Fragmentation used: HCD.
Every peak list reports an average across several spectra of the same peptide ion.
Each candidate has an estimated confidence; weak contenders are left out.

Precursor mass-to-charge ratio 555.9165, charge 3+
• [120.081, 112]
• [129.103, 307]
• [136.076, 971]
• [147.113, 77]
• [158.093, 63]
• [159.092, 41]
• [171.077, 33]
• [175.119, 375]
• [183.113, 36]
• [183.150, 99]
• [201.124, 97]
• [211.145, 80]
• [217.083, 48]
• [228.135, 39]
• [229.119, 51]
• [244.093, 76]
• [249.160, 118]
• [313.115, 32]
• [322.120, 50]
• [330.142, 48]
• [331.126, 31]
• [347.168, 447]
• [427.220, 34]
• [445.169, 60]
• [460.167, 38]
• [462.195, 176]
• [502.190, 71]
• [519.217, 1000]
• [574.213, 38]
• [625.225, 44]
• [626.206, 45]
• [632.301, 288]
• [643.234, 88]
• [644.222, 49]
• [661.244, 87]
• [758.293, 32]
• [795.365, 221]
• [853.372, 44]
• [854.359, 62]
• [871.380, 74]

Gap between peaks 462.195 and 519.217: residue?
The observed gap, 57.022, agrees with the residue mass of glycine (G), 57.021.

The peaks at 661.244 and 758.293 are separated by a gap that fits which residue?
The gap amounts to 97.049; the matching residue is proline (P) at residue mass 97.053.

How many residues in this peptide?
Residues: 15.

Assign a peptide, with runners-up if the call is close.
TDDQNSPLYIGN(+0.98)GDR
Probability: 0.99

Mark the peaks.
y(1) (175.12); y(3) (347.17); y(4) (462.20); y(5) (519.22); y(6) (632.30); y(7) (795.37); b(2) (217.08); b(4) (460.17); b(5) (574.21); b(6) (661.24); b(7) (758.29); b(8) (871.38); y(1)-NH3 (158.09); y(3)-NH3 (330.14); y(4)-NH3 (445.17); y(5)-NH3 (502.19); b(6)-H2O (643.23); b(6)-NH3 (644.22); b(8)-H2O (853.37); b(8)-NH3 (854.36); int(PL-CO) (183.15); int(PL) (211.15); int(DQ) (244.09); Imm-Y (136.08)

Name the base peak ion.
Peak m/z 519.217 -> y(5): the last 5 residues (GNGDR), charge 1+.

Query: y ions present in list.
y1, y3, y4, y5, y6 and y7.